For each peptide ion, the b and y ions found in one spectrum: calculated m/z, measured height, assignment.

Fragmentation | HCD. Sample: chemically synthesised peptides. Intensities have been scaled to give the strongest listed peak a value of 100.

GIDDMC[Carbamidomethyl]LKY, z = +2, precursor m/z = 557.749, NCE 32
[171.113, 37] b2
[182.081, 44] y1
[286.140, 6] b3
[310.176, 39] y2
[423.260, 11] y3
[583.291, 18] y4
[692.238, 3] b6
[714.331, 20] y5
[829.358, 22] y6
[944.385, 100] y7

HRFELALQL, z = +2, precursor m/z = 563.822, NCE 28
[132.102, 8] y1
[260.160, 20] y2
[294.167, 4] b2
[342.185, 5] b5++
[373.245, 5] y3
[377.703, 55] b6++
[434.245, 44] b7++
[498.275, 70] b8++
[570.278, 9] b4
[683.362, 15] b5
[754.399, 70] b6
[867.484, 100] b7
[995.542, 11] b8

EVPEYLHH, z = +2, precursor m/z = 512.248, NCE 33
[156.077, 45] y1
[229.118, 10] b2
[293.136, 21] y2
[398.193, 100] y6++
[406.220, 9] y3
[569.283, 35] y4
[698.326, 30] y5
[795.378, 46] y6